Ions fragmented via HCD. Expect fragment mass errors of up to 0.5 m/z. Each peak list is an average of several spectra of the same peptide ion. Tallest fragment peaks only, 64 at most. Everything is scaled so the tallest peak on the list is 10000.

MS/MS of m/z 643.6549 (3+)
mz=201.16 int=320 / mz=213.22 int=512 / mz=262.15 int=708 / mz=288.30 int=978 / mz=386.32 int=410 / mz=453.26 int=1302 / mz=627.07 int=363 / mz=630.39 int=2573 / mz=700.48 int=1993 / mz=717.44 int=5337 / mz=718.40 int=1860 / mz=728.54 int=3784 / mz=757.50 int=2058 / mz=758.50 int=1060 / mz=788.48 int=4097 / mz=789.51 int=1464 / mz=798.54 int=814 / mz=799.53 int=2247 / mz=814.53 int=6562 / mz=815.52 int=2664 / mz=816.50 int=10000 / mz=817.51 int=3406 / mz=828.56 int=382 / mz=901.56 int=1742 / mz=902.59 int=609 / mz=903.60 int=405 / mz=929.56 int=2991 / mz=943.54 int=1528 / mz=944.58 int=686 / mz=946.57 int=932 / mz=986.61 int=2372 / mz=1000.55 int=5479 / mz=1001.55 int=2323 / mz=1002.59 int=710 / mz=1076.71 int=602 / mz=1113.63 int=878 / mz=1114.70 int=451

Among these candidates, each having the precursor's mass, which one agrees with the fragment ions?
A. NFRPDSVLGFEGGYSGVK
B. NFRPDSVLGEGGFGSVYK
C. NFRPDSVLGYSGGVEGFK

The answer is NFRPDSVLGEGGFGSVYK, option B. Match counts for b and y ions: 9 for A, 12 for B and 10 for C.

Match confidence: very strong, 99%
Identified fragments:
816.50 → b7+
814.53 → y8+
1000.55 → y10+
717.44 → b6+ or b14++
788.48 → a7+
817.51 → b7+ 13C
929.56 → b8+
815.52 → y8+ 13C
630.39 → b5+
986.61 → b9+
1001.55 → y10+ 13C
799.53 → b7-NH3+
757.50 → y7+
700.48 → y6+
901.56 → a8+
943.54 → y9+
758.50 → y7+ 13C
1113.63 → y11+
798.54 → b7-H2O+
262.15 → b2+
944.58 → y9+ 13C
1114.70 → y11+ 13C